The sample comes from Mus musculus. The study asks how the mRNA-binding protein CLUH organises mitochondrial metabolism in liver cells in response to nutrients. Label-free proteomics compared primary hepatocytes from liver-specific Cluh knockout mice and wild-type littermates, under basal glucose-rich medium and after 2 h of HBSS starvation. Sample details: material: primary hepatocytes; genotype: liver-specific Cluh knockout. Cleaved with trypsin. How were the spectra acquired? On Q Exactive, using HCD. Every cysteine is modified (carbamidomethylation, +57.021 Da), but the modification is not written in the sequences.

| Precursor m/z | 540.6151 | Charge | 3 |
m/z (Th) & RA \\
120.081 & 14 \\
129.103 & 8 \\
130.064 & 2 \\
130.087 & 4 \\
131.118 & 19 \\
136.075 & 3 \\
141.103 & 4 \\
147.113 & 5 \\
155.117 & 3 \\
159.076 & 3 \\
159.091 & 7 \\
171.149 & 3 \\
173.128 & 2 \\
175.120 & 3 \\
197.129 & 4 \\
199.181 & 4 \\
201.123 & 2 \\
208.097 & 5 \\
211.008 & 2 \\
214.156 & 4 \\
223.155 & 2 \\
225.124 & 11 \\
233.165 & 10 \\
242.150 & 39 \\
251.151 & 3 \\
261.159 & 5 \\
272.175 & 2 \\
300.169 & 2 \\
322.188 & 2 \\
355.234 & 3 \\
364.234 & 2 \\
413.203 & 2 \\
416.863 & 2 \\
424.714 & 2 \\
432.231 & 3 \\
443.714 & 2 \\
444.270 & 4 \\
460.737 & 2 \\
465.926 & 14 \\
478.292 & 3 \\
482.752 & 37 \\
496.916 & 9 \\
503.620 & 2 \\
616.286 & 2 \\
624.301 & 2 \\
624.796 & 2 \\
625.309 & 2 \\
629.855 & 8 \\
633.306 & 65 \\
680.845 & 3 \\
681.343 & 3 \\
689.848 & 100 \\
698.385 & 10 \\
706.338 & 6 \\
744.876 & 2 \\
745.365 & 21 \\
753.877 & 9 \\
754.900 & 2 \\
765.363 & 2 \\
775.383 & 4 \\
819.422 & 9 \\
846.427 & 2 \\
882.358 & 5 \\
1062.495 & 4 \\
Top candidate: LQIWDTAGQERFR (prob. 75%); or LQLWDTAGQERFR (prob. 20%)
Leucine and isoleucine cannot be told apart here.
Annotated peaks for the leading candidate:
- Imm-F, 120.081
- Imm-W, 159.091
- y1+, 175.120
- a2+, 214.156
- b2-NH3+, 225.124
- b2+, 242.150
- internal IW-CO, 272.175
- internal IW, 300.169
- y2+, 322.188
- b3+, 355.234
- y7++, 432.231
- y3+, 478.292
- y8++, 482.752
- y10-H2O++, 624.301
- y10-NH3++, 624.796
- y10++, 633.306
- y11-H2O++, 680.845
- y11-H2O++ isotope, 681.343
- y11++, 689.848
- y12-H2O++, 744.876
- y12-NH3++, 745.365
- y12++, 753.877
- y6-NH3+, 775.383
- y7-NH3+, 846.427
- y9-NH3+, 1062.495